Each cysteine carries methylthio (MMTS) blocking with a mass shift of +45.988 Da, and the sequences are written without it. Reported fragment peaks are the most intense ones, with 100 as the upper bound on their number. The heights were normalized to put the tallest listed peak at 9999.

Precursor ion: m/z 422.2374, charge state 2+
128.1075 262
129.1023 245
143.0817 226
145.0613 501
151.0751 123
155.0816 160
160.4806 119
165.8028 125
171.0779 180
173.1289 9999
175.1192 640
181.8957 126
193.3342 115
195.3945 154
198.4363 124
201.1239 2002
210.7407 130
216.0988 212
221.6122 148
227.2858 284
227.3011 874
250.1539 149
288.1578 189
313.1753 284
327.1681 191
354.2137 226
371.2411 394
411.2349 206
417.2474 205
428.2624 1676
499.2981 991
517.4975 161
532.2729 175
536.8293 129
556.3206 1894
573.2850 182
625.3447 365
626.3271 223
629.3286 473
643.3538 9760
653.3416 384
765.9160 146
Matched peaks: 175.1192 -> y1+, 371.2411 -> y3+, 428.2624 -> y4+, 499.2981 -> y5+, 250.1539 -> y5++, 556.3206 -> y6+, 643.3538 -> y7+, 201.1239 -> b2+, 288.1578 -> b3+, 354.2137 -> y3-NH3+, 411.2349 -> y4-NH3+, 625.3447 -> y7-H2O+, 626.3271 -> y7-NH3+, 313.1753 -> y7-H2O++, 327.1681 -> b4-H2O+, 173.1289 -> a2+, 145.0613 -> internal SG, 155.0816 -> internal GP, 216.0988 -> internal SGA
Putative IDs:
- SLSGAGPVR, 99%
Modifications: none | Calculated mass: 842.4610 Da | Mass error: -0.9 ppm | Observed mass: 842.460 Da | Termini: one end was not made by the enzyme | Residues whose order the peaks leave open: S1-L2, P7-V8

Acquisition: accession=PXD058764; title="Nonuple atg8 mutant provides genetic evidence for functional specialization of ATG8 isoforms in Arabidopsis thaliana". This one is from Arabidopsis thaliana. Recorded for this sample: strain: Col-0; material: seedlings, 7-day-old; extract: streptavidin pull-down of biotinylated proteins, on-bead trypsin digest. Proteolysis was carried out with trypsin. Instrument: Orbitrap Exploris 480, HCD.